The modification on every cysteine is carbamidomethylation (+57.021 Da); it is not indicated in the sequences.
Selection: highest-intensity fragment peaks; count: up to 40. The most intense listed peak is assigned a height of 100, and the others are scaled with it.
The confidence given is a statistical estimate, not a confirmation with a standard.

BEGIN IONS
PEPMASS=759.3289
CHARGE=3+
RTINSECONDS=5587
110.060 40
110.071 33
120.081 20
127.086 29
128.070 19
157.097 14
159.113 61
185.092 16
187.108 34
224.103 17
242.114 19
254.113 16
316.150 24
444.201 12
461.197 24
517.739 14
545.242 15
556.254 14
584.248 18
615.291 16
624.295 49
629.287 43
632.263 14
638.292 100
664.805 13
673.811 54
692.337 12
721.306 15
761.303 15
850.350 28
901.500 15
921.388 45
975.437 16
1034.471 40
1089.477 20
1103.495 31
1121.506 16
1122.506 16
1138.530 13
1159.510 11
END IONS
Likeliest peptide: SPSYPSDSTTMFTIEGMHCK, 90%
Modifications: only the fixed ones | Formula: C96H146N24O34S3 | Precursor error: +2.3 ppm | Bond coverage: 7 of 19 | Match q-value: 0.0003 | From protein: Copper-transporting ATPase 1 (Atp7a, Q64430) | Residues: 270-289 | Organism: Mus musculus | Precursor neutral mass: 2274.965 Da
Marked peaks:
imm. H 110.071
imm. F 120.081
a(2) 157.097
b(2) 185.092
b(3)-H2O 254.113
y(3) 444.201
y(5) 632.263
y(6) 761.303
y(16)++ 921.388
y(8) 975.437
y(9) 1122.506

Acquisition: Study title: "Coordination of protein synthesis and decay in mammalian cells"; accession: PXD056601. The biological source of the sample is Mus musculus. Protein cleavage by trypsin. Instrument: Orbitrap Exploris 480; fragmentation: HCD.